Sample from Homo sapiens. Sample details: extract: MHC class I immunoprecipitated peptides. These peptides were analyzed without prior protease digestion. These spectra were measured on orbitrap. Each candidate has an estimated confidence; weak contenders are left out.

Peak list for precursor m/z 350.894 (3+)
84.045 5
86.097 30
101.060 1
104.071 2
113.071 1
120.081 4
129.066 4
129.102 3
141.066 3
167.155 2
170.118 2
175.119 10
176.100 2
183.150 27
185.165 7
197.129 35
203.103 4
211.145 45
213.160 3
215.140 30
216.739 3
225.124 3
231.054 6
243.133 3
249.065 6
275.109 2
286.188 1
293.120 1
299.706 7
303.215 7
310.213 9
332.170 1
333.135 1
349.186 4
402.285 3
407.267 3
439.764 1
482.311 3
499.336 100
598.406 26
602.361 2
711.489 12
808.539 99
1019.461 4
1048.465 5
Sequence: ELPLVPVKR
ID confidence: 99%
Chemical formula: C49H87N13O12
Monoisotopic mass: 1049.6597 Da
Matched intensity: 88%
Bonds covered: 7 of 8
From protein: U5 small nuclear ribonucleoprotein 40 kDa protein (SNRNP40, Q96DI7)
Protein positions: 11-19
Interpreted peaks: 175.119 [y1], 303.215 [y2], 402.285 [y3], 499.336 [y4], 598.406 [y5], 299.706 [y5++], 711.489 [y6], 808.539 [y7], 243.133 [b2], 286.188 [y2-NH3], 482.311 [y4-NH3], 225.124 [b2-H2O], 215.140 [a2], 183.150 [int. LP-CO], 185.165 [int. LV-CO], 197.129 [int. VP], 211.145 [int. LP], 213.160 [int. LV], 310.213 [int. PLV], 407.267 [int. PLVP], 84.045 [immonium E-H2O], 86.097 [immonium L/I]